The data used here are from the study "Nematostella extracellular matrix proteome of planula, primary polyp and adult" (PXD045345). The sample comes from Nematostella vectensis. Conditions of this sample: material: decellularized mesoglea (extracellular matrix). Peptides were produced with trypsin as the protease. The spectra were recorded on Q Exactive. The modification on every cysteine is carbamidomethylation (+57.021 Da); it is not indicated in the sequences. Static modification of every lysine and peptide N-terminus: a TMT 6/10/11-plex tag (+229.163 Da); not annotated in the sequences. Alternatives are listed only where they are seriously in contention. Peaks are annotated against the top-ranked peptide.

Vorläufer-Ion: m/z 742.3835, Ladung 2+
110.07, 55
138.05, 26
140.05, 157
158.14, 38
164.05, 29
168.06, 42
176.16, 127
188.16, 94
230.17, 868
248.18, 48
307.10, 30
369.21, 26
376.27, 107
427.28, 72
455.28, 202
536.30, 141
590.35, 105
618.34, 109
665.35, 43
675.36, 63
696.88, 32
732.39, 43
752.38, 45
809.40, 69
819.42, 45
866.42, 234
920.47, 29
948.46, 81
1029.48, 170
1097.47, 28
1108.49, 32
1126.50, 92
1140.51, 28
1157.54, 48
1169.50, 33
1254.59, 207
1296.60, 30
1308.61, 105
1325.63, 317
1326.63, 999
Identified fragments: y1 at 376.27, y2 at 536.30, y3 at 665.35, y4 at 752.38, y5 at 809.40, y6 at 866.42, y7 at 1029.48, y8 at 1157.54, b2 at 455.28, b3 at 618.34, b4 at 675.36, b5 at 732.39, b6 at 819.42, b7 at 948.46, b8 at 1108.49, y8-NH3 at 1140.51, a2 at 427.28, a3 at 590.35, a7 at 920.47, cleaved tag at 230.17
Best candidate: PQYGGSECK
Probability correct: 0.99
Modified residues: only the fixed ones; Chemical formula: C58[13C]8H104N14[15N]2O20S; Calculated mass: 1482.7543 Da; Precursor error: -1.2 ppm; Species: Nematostella vectensis; Precursor neutral mass: 1482.752 Da